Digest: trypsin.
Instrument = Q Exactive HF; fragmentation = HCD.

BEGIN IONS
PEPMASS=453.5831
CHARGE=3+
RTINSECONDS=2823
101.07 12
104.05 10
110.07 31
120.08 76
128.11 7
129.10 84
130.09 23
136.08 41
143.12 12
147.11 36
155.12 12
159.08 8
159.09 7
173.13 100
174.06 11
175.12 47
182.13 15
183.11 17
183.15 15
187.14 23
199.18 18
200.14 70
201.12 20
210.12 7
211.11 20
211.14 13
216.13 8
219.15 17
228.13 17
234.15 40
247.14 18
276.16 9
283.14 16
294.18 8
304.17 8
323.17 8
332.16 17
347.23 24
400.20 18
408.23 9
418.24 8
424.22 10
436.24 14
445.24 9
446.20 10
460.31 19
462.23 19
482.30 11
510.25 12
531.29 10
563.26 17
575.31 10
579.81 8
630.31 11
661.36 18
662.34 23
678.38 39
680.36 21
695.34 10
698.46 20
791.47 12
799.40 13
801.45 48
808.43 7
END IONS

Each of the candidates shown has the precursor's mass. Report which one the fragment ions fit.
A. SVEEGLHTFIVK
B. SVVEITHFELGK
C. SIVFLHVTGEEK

SIVFLHVTGEEK (C).

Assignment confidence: 0.85
Other possibilities: SLVFLHVTGEEK (confidence 0.15)
Fragment ions for the leading candidate:
| m/z | ion |
|---|---|
| 110.07 | imm H |
| 120.08 | imm F |
| 129.10 | y1-H2O |
| 130.09 | y1-NH3 |
| 147.11 | y1 |
| 173.13 | a2 |
| 183.11 | b2-H2O |
| 201.12 | b2 |
| 276.16 | y2 |
| 400.20 | y7++ |
| 563.26 | y5 |
| 579.81 | y10++ |
| 662.34 | y6 |
| 799.40 | y7 |